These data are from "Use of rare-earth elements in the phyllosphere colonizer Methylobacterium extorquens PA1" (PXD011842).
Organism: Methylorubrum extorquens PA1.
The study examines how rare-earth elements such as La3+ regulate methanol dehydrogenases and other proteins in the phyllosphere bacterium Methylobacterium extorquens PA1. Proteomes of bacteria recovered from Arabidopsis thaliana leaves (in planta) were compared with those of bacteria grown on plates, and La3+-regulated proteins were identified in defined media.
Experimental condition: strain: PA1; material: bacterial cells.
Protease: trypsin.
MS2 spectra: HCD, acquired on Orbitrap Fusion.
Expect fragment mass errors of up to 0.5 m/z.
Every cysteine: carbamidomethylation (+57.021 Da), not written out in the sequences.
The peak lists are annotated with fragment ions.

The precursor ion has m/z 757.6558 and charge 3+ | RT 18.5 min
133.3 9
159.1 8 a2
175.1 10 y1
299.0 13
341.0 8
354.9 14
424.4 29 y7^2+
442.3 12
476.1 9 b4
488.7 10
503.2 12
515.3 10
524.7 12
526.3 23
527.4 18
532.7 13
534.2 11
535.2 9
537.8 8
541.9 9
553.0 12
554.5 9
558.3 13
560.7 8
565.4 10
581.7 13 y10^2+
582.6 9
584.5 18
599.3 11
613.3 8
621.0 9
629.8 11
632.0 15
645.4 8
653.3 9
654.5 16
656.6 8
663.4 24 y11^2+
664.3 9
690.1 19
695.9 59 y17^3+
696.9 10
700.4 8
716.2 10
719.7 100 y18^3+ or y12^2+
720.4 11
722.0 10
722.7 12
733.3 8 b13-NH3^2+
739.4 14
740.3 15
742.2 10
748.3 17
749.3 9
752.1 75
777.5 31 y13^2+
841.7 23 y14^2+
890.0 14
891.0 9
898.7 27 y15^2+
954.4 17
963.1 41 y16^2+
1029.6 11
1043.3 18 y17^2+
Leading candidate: DACENKDIYGEEGQGNCRR
Assignment confidence: 0.99
Modified residues: only the fixed ones
Elemental formula: C88H139N31O36S2
Monoisotopic mass: 2269.9440 Da
Mass error: +0.7 ppm
Explained intensity: 38%
Cleavages seen: 9 of 18
Organism: Methylorubrum extorquens
Observed mass: 2269.946 Da